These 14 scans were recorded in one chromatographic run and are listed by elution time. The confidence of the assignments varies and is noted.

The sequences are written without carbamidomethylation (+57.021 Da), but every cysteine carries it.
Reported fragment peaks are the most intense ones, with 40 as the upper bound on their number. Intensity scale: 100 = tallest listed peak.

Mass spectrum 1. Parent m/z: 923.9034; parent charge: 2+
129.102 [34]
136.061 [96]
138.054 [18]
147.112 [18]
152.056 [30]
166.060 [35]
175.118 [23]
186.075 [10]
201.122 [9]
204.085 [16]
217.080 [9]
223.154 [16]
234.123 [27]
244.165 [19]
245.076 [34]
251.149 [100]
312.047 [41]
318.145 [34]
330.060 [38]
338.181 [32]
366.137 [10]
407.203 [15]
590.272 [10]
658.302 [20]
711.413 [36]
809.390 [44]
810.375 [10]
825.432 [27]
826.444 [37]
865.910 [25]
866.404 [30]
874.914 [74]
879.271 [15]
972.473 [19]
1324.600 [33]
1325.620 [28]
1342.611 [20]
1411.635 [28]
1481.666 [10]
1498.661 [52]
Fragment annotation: 147.112 [y1+], 590.272 [y5+], 972.473 [y8+], 1342.611 [y12+], 251.149 [b2+], 338.181 [b3+], 129.102 [y1-H2O+], 1324.600 [y12-H2O+], 1411.635 [y13-H3PO4+], 1498.661 [y14-H3PO4+], 407.203 [b4-H3PO4+], 223.154 [a2+], 874.914 [prec-H3PO4++]
Proposed sequence: IHSS(+79.97)PSADRPEGEEQK 85%
Elemental formula: C72H116N23O32P; Calculated monoisotopic mass: 1845.7894 Da; Protein match: GPRIN family member 3 (Gprin3, A0ABK0LZG4); Position in protein: 256-271; Order not fixed by the main ion series: I1-H2, P5-D8, R9-E11, G12-Q15

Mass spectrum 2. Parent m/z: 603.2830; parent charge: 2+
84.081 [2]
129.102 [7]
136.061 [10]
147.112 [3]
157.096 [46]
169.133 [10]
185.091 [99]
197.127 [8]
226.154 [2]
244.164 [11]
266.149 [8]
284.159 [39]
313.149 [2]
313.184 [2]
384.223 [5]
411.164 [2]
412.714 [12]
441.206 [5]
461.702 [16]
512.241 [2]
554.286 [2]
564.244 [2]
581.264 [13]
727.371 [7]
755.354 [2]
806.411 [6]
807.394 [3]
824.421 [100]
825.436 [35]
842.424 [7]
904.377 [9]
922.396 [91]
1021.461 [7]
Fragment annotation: 147.112 [y1+], 244.164 [y2+], 411.164 [y3+], 922.396 [y8+], 461.702 [y8++], 1021.461 [y9+], 185.091 [b2+], 284.159 [b3+], 129.102 [y1-H2O+], 226.154 [y2-H2O+], 313.184 [y3-H3PO4+], 384.223 [y4-H3PO4+], 727.371 [y7-H3PO4+], 824.421 [y8-H3PO4+], 412.714 [y8-H3PO4++], 266.149 [b3-H2O+], 157.096 [a2+], 554.286 [prec-H3PO4++], 169.133 [PV-CO internal], 197.127 [PV internal], 313.149 [PSQ internal], 441.206 [PSQQ internal], 512.241 [PSQQA internal], 84.081 [imm(K-NH3)]
Proposed sequence: SPVPSQQAS(+79.97)PK 99%
Elemental formula: C48H81N14O20P; Calculated monoisotopic mass: 1204.5489 Da; Protein match: Protein piccolo (Pclo, Q9JKS6); Position in protein: 609-619; Order not fixed by the main ion series: S1-P2, P4-A8

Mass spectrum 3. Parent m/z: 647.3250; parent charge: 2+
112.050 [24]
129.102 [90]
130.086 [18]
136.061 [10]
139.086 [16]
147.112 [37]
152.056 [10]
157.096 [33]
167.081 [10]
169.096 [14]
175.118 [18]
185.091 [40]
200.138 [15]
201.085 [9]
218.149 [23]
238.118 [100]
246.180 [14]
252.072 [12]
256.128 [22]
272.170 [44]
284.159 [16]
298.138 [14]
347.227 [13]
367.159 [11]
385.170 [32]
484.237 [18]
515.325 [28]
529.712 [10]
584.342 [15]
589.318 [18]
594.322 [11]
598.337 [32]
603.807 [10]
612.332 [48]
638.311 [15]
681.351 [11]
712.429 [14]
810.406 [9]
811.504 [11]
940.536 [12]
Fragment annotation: 147.112 [y1+], 246.180 [y2+], 347.227 [y3+], 810.406 [y7+], 603.807 [y11++], 185.091 [b2+], 256.128 [b3+], 385.170 [b4+], 484.237 [b5+], 612.332 [b6+], 129.102 [y1-H2O+], 130.086 [y1-NH3+], 584.342 [y6-H3PO4+], 712.429 [y7-H3PO4+], 811.504 [y8-H3PO4+], 940.536 [y9-H3PO4+], 167.081 [b2-H2O+], 238.118 [b3-H2O+], 367.159 [b4-H2O+], 594.322 [b6-H2O+], 681.351 [b7-H3PO4+], 157.096 [a2+], 598.337 [prec-H3PO4++], 638.311 [prec-H2O++], 169.096 [PA internal], 201.085 [AE internal], 298.138 [PAE internal]
Proposed sequence: SPAEVKS(+79.97)PATVK 99%
Elemental formula: C53H93N14O21P; Calculated monoisotopic mass: 1292.6377 Da; Protein match: Neurofilament heavy polypeptide (Nefh, P16884); Order not fixed by the main ion series: S7-A9

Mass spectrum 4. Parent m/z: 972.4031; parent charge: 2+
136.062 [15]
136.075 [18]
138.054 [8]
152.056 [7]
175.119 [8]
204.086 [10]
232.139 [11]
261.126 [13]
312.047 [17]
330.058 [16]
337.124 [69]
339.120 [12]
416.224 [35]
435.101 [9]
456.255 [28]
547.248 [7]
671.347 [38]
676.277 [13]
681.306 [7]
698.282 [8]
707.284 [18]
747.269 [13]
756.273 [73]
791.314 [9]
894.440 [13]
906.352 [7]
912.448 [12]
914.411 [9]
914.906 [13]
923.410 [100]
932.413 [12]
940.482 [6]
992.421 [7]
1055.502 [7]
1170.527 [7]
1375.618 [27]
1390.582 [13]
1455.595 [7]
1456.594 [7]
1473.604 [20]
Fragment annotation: 175.119 [y1+], 232.139 [y2+], 547.248 [y5+], 676.277 [y6+], 791.314 [y7+], 906.352 [y8+], 456.255 [b4+], 1390.582 [y13-H3PO4+], 940.482 [b9-H3PO4+], 1055.502 [b10-H3PO4+], 1170.527 [b11-H3PO4+], 923.410 [prec-H3PO4++]
Proposed sequence: RIADSSVQT(+79.97)DDEEGEGR 35%; RIADS(+79.97)SVQTDDEEGEGR 30%; RIADSS(+79.97)VQTDDEEGEGR 25%
Protein match: Protein bassoon (Bsn, O88778); Position in protein: 2573-2589

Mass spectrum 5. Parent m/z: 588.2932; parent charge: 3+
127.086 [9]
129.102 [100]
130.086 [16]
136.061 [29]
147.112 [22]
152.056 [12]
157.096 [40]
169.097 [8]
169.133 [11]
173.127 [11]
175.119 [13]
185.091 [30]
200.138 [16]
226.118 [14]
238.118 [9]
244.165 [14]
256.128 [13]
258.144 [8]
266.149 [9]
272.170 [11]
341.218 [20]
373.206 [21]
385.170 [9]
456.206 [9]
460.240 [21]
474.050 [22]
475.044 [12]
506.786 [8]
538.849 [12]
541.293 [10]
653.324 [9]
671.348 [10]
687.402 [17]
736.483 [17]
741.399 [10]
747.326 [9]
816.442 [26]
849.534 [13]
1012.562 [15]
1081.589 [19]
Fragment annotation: 147.112 [y1+], 373.206 [y3+], 460.240 [y4+], 687.402 [y6+], 816.442 [y7+], 1012.562 [y9+], 506.786 [y9++], 185.091 [b2+], 256.128 [b3+], 385.170 [b4+], 456.206 [b5+], 129.102 [y1-H2O+], 130.086 [y1-NH3+], 258.144 [y2-H2O+], 1081.589 [y10-H3PO4+], 541.293 [y10-H3PO4++], 238.118 [b3-H2O+], 653.324 [b7-H3PO4+], 157.096 [a2+], 169.097 [PA internal], 200.138 [AK internal]
Proposed sequence: SPAEAKS(+79.97)PVEVKSPEK 99%
Elemental formula: C73H124N19O29P; Calculated monoisotopic mass: 1761.8550 Da; Protein match: Neurofilament heavy polypeptide (Nefh, P16884); Position in protein: 750-765; Order not fixed by the main ion series: S1-P2, K6-S7, P8-V9, V11-K12, P14-E15

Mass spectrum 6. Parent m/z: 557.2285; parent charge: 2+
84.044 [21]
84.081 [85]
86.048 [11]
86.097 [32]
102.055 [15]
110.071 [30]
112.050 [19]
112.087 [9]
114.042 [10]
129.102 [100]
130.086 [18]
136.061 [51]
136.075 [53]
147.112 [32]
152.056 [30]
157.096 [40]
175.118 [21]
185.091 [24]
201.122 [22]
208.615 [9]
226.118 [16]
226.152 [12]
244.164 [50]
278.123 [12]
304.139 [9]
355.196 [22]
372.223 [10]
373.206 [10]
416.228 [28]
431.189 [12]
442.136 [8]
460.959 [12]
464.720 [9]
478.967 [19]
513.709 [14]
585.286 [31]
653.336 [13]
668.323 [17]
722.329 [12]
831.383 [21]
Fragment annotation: 147.112 [y1+], 244.164 [y2+], 373.206 [y3+], 585.286 [y5+], 513.709 [y8++], 185.091 [b2+], 129.102 [y1-H2O+], 130.086 [y1-NH3+], 226.152 [y2-H2O+], 355.196 [y3-H2O+], 668.323 [y6-H3PO4+], 831.383 [y7-H3PO4+], 464.720 [y8-H3PO4++], 431.189 [b4-H3PO4+], 157.096 [a2+], 442.136 [PYT(+79.97) internal], 84.044 [imm(E-H2O)], 84.081 [imm(K-NH3)], 102.055 [imm(E)], 136.075 [imm(Y)]
Proposed sequence: SPYT(+79.97)PDEPK 99%
Elemental formula: C46H69N10O20P; Calculated monoisotopic mass: 1112.4427 Da; Order not fixed by the main ion series: Y3-T4, P5-D6

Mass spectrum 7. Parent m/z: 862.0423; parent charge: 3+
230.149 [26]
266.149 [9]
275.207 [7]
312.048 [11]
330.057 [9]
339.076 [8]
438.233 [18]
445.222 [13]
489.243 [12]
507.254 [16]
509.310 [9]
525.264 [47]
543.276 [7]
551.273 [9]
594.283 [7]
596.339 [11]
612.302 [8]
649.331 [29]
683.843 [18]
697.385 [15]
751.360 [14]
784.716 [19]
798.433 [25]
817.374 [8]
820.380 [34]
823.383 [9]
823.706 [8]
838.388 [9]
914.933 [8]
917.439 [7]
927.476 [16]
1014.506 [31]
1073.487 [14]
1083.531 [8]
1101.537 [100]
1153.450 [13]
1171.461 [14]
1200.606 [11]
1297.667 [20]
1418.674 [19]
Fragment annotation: 275.207 [y2+], 509.310 [y4+], 596.339 [y5+], 697.385 [y6+], 798.433 [y7+], 927.476 [y8+], 1014.506 [y9+], 1101.537 [y10+], 551.273 [y10++], 1200.606 [y11+], 1297.667 [y12+], 649.331 [y12++], 543.276 [b5+], 1083.531 [y10-H2O+], 683.843 [y13-H3PO4++], 438.233 [b4-H2O+], 525.264 [b5-H2O+], 751.360 [b7-H2O+], 838.388 [b8-H3PO4+], 230.149 [TK internal]
Proposed sequence: EPTKSPES(+79.97)PSS(+79.97)PVSSETTSSFKK 75%; EPTKS(+79.97)PESPSS(+79.97)PVSSETTSSFKK 10%; EPTKSPESPS(+79.97)S(+79.97)PVSSETTSSFKK 5%
Protein match: A-kinase anchor protein 12 (Akap12, Q5QD51); Position in protein: 264-286

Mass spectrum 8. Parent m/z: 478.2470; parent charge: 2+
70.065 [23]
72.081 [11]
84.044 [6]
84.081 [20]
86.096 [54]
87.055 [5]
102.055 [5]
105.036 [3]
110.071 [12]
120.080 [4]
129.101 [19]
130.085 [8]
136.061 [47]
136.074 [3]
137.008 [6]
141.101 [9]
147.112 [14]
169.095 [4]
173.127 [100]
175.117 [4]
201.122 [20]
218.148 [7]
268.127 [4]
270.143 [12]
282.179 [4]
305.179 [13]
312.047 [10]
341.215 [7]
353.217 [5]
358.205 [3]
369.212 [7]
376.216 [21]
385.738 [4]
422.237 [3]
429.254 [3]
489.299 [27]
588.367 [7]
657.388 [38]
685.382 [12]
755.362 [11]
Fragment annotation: 147.112 [y1+], 218.148 [y2+], 305.179 [y3+], 376.216 [y4+], 489.299 [y5+], 588.367 [y6+], 755.362 [y7+], 201.122 [b2+], 129.101 [y1-H2O+], 130.085 [y1-NH3+], 358.205 [y4-H2O+], 657.388 [y7-H3PO4+], 385.738 [y8-H3PO4++], 270.143 [b3-H3PO4+], 369.212 [b4-H3PO4+], 173.127 [a2+], 429.254 [prec-H3PO4++], 72.081 [imm(V)], 84.081 [imm(K-NH3)], 86.096 [imm(L/I)]
Proposed sequence: SLS(+79.97)VIASAK 99%
Elemental formula: C38H71N10O16P; Calculated monoisotopic mass: 954.4787 Da; Order not fixed by the main ion series: S1-L2

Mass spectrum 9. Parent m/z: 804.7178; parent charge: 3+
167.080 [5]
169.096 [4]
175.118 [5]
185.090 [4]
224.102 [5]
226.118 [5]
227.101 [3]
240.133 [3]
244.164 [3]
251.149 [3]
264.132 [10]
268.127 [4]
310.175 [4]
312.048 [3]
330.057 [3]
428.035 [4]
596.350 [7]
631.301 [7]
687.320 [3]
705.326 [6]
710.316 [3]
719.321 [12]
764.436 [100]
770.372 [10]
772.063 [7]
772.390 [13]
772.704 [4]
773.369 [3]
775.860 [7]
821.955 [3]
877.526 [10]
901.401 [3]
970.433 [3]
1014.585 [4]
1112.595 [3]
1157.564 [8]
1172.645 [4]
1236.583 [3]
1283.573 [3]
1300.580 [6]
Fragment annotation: 175.118 [y1+], 596.350 [y6+], 764.436 [y8+], 877.526 [y9+], 1014.585 [y10+], 1172.645 [y12+], 821.955 [y17++], 167.080 [b2-H3PO4+], 268.127 [b3-H3PO4+], 970.433 [b9-H3PO4+], 1300.580 [b13-H3PO4+], 719.321 [b14-H3PO4++], 775.860 [b15-H3PO4++], 772.063 [prec-H3PO4+++], 169.096 [PA internal], 240.133 [APA internal], 251.149 [HL internal]
Proposed sequence: S(+79.97)PTM(+15.99)EQAVQTASAHLPAPAPVGR 80%; SPT(+79.97)M(+15.99)EQAVQTASAHLPAPAPVGR 10%

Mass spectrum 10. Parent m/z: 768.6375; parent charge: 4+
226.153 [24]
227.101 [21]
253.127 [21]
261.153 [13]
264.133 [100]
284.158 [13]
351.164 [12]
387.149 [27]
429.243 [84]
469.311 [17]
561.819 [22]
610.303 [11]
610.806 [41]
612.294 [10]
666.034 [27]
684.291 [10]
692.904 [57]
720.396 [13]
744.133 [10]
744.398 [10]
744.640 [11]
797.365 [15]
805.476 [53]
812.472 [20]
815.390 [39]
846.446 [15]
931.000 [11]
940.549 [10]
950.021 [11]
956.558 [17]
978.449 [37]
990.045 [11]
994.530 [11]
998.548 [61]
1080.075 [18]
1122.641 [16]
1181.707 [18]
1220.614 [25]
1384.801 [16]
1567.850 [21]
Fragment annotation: 261.153 [y2+], 429.243 [y4+], 940.549 [y9+], 1384.801 [y13+], 692.904 [y13++], 805.476 [y15++], 950.021 [y18++], 998.548 [y19++], 666.034 [y19+++], 1080.075 [y20++], 264.133 [b3-H3PO4+], 351.164 [b4-H3PO4+], 815.390 [b8-H3PO4+], 978.449 [b9-H3PO4+], 744.133 [prec-H3PO4++++], 226.153 [PK internal], 387.149 [PSSD internal], 612.294 [PSSDPK internal]
Proposed sequence: S(+79.97)PPSYSTLYPSSDPKPPHLKGQVVPANK 60%; SPPS(+79.97)YSTLYPSSDPKPPHLKGQVVPANK 10%; SPPSYS(+79.97)TLYPSSDPKPPHLKGQVVPANK 10%
Protein match: Synaptopodin (Synpo, Q9Z327); Position in protein: 569-596

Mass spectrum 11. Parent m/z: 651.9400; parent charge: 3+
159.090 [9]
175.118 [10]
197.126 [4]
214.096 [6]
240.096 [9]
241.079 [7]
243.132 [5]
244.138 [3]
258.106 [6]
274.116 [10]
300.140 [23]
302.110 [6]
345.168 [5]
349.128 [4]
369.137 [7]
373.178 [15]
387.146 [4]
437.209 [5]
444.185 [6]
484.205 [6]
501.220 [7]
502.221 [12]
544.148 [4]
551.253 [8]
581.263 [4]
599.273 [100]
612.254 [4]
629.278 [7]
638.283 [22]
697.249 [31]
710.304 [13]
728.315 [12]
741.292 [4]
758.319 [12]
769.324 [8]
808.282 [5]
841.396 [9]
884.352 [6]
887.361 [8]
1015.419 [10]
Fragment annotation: 175.118 [y1+], 697.249 [y5+], 349.128 [y5++], 884.352 [y13++], 501.220 [b3+], 629.278 [b4+], 758.319 [b5+], 887.361 [b6+], 1015.419 [b7+], 244.138 [y2-H3PO4+], 373.178 [y3-H3PO4+], 502.221 [y4-H3PO4+], 599.273 [y5-H3PO4+], 300.140 [y5-H3PO4++], 728.315 [y6-H3PO4+], 808.282 [y6-H2O+], 841.396 [y7-H3PO4+], 612.254 [b4-NH3+], 741.292 [b5-NH3+], 345.168 [a2+], 240.096 [QE-H2O internal], 243.132 [LE internal], 258.106 [QE internal], 369.137 [QEE-H2O internal], 387.146 [QEE internal], 159.090 [imm(W)]
Proposed sequence: WWQQEEQLEPEES(+79.97)R 99%
Elemental formula: C82H117N22O32P; Calculated monoisotopic mass: 1952.7942 Da; Protein match: Secretogranin-1 (Chgb, O35314); Position in protein: 478-491; Order not fixed by the main ion series: W2-Q3, L8-E9, P10-S13

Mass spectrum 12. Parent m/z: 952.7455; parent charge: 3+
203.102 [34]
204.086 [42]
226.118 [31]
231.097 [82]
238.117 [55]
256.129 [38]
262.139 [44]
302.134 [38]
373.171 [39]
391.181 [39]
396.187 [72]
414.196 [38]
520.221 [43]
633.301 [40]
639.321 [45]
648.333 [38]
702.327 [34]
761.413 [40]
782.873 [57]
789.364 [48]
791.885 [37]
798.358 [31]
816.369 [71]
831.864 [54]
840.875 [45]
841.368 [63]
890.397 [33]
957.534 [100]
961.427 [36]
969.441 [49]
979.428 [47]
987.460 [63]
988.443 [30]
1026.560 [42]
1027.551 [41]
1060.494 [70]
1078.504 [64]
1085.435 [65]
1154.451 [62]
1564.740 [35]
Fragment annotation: 262.139 [y2+], 391.181 [y3+], 520.221 [y4+], 633.301 [y5+], 1085.435 [y9+], 231.097 [b2+], 302.134 [b3+], 816.369 [b8+], 979.428 [b9+], 1078.504 [b10+], 373.171 [y3-H2O+], 702.327 [y6-H3PO4+], 789.364 [y7-H3PO4+], 890.397 [y8-H3PO4+], 987.460 [y9-H3PO4+], 1154.451 [y10-H3PO4+], 840.875 [y16-H3PO4++], 798.358 [b8-H2O+], 961.427 [b9-H2O+], 1060.494 [b10-H2O+], 203.102 [a2+], 238.117 [PSA-H2O internal], 256.129 [PSA internal], 414.196 [QGLD internal]
Proposed sequence: TEATQGLDYVPSAGTIS(+79.97)PTSS(+79.97)LEEDK 90%; TEATQGLDYVPSAGTIS(+79.97)PTS(+79.97)SLEEDK 5%
Elemental formula: C114H184N28O53P2; Calculated monoisotopic mass: 2855.2039 Da; Order not fixed by the main ion series: T1-E2, T4-D8, P11-S17, P18-S21, D25-K26

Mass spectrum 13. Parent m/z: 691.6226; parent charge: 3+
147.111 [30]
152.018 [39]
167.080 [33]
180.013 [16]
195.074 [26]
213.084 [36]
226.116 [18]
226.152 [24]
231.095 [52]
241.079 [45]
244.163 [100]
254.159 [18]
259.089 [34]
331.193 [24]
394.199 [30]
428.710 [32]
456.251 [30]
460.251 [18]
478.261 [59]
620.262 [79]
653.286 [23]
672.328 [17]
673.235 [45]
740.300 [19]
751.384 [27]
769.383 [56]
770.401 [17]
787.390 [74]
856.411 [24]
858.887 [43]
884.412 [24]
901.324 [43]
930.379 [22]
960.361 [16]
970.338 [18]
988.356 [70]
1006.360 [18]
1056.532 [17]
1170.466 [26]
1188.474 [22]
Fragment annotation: 769.383 [y6+], 856.411 [y7+], 428.710 [y7++], 1056.532 [y9+], 751.384 [y6-H2O+], 1006.360 [b9-H3PO4+]
Proposed sequence: APS(+79.97)WRDS(+79.97)GSLSHLTENR 30%; APS(+79.97)WRDSGS(+79.97)LSHLTENR 15%; APSWRDSGSLS(+79.97)HLT(+79.97)ENR 10%; APSWRDS(+79.97)GS(+79.97)LSHLTENR 10%

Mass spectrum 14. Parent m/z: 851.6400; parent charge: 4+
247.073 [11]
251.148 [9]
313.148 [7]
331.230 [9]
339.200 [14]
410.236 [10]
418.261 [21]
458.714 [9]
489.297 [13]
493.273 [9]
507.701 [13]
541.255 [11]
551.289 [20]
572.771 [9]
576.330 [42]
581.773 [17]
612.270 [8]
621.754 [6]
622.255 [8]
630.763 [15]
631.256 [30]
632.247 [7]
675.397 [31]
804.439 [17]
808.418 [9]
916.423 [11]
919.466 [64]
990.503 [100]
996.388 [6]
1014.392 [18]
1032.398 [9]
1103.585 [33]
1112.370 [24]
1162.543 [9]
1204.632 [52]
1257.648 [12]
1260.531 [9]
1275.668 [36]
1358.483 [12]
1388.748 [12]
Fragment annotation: 331.230 [y3+], 418.261 [y4+], 489.297 [y5+], 576.330 [y6+], 675.397 [y7+], 804.439 [y8+], 919.466 [y9+], 990.503 [y10+], 1103.585 [y11+], 1204.632 [y12+], 1275.668 [y13+], 1388.748 [y14+], 251.148 [b2+], 551.289 [b5+], 1358.483 [b12+], 1257.648 [y13-H2O+], 1032.398 [b10-H3PO4+], 1112.370 [b10-H2O+], 630.763 [b12-H3PO4++], 247.073 [DM internal], 313.148 [SPQ internal], 339.200 [PQL internal], 410.236 [PQLA internal]
Proposed sequence: HLSNVS(+79.97)S(+79.97)TGSIDMVDSPQLATLADEVSASLAK 25%; HLS(+79.97)NVSS(+79.97)TGSIDMVDSPQLATLADEVSASLAK 10%; HLSNVSS(+79.97)T(+79.97)GSIDMVDSPQLATLADEVSASLAK 10%; HLSNVS(+79.97)ST(+79.97)GSIDMVDSPQLATLADEVSASLAK 10%

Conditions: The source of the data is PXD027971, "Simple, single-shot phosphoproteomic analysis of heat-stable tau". The study's record names Macaca mulatta and Rattus norvegicus. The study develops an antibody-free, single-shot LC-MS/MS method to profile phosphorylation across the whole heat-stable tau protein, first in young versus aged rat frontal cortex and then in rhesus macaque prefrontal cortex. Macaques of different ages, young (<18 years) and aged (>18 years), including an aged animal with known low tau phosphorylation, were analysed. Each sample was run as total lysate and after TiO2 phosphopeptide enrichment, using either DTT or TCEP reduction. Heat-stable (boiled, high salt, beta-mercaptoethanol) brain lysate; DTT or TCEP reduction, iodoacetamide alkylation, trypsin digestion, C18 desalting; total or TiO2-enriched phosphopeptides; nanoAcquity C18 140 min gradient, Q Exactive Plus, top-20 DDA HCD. The protease here was trypsin.